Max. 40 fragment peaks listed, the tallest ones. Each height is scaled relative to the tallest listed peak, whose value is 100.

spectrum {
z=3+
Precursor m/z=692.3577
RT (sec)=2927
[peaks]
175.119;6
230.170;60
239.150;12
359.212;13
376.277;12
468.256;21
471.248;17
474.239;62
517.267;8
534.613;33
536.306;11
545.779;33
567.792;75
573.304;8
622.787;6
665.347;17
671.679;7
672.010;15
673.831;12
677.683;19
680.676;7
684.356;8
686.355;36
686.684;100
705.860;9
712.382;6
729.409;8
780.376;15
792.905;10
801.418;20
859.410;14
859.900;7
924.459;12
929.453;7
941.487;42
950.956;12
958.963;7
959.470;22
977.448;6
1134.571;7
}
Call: (+229.16)-EDVRPDTPRDEC(+57.02)K(+229.16) [near certain, 99%]
Molecular formula: C80[13C]8H145N23[15N]2O30S
Mass error: -0.3 ppm
Order not fixed by the main ion series: P5-D6, P8-R9
Peak assignments:
  230.170 cleaved tag
  359.212 b1
  376.277 y1
  468.256 int. DVRP
  471.248 b6 2+
  474.239 b2
  517.267 y6 2+
  534.613 y11 3+
  536.306 y2
  567.792 y7 2+
  573.304 b3
  665.347 y3
  673.831 y9 2+
  686.355 p-H2O 3+
  686.684 p-NH3 3+
  705.860 b10 2+
  712.382 b4-NH3
  729.409 b4
  780.376 y4
  792.905 y11-NH3 2+
  801.418 y11 2+
  924.459 b6-NH3
  941.487 b6
  1134.571 y7

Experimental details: Source organism: Canis lupus familiaris. The sample: material: cerebrospinal fluid. Enzyme used for proteolysis: trypsin. The data come from Q Exactive Plus.